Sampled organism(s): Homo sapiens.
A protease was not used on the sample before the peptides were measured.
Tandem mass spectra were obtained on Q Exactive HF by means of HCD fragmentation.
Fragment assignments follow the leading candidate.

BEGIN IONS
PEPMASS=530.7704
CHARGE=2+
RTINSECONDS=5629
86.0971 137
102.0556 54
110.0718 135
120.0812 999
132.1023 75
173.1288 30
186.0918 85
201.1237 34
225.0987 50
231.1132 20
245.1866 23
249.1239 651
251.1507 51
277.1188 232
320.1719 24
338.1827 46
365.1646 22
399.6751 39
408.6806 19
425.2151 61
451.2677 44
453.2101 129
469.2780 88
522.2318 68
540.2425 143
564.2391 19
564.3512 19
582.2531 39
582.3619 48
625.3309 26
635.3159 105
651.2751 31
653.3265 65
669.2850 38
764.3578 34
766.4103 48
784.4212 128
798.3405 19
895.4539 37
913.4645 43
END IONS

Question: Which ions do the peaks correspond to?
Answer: y1+ +L at 132.1023, y2+ +L at 245.1866, y4+ +HS at 469.2780, y5+ +L at 582.3619, y7+ +SD at 784.4212, y8+ +E at 913.4645, b2+ +FE at 277.1188, b6++ at 365.1646, b7++ +S at 408.6806, y4-H2O+ at 451.2677, y5-H2O+ at 564.3512, y7-H2O+ at 766.4103, y8-H2O+ at 895.4539, b7-H2O+ at 798.3405, b7-H2O++ at 399.6751, a2+ at 249.1239, int SL-CO at 173.1288, int SL at 201.1237, int HS at 225.0987, int LH at 251.1507, int LHS-H2O at 320.1719, int LHS at 338.1827, int SDLH at 453.2101, imm L/I at 86.0971, imm E at 102.0556, imm H at 110.0718, imm F at 120.0812

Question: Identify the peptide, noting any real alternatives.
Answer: FESDLHSLL
Estimated confidence: almost certain
Also possible: none found

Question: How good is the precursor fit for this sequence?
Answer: Calc. m/z 530.7691, error +2.4 ppm.

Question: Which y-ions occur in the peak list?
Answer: y1, y2, y4, y5, y7 and y8.

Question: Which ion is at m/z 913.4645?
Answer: The ion y8+ accounts for m/z 913.4645: the last 8 residues (ESDLHSLL), charge 1+.